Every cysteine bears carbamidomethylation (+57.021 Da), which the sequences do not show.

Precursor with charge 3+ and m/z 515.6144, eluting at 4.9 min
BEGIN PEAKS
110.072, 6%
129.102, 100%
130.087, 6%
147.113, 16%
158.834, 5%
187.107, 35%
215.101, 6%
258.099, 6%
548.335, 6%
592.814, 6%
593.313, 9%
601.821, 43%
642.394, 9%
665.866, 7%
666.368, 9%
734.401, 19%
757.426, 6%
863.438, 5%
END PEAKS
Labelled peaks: 129.102 (y1-H2O), 130.087 (y1-NH3), 147.113 (y1), 187.107 (a2), 215.101 (b2), 548.335 (y5), 592.814 (y11-H2O^2), 593.313 (y11-NH3^2), 601.821 (y11^2), 665.866 (y12^2), 666.368 (y12^2 isotope), 734.401 (y7), 863.438 (y8)
Proposed sequence: DVKPNKEGESSKVK [fairly confident]
Precursor mass error: +0.5 ppm | Intensity explained: 89% | Measured neutral mass: 1543.821 Da | Stretches of unproven order: D1-V2, P4-K6, G8-E9, S10-V13

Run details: Species of origin: Nasonia vitripennis. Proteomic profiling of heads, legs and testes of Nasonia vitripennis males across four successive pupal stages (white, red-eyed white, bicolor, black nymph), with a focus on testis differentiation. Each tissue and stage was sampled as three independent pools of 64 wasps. The digestion used trypsin. Instrument = Q Exactive HF.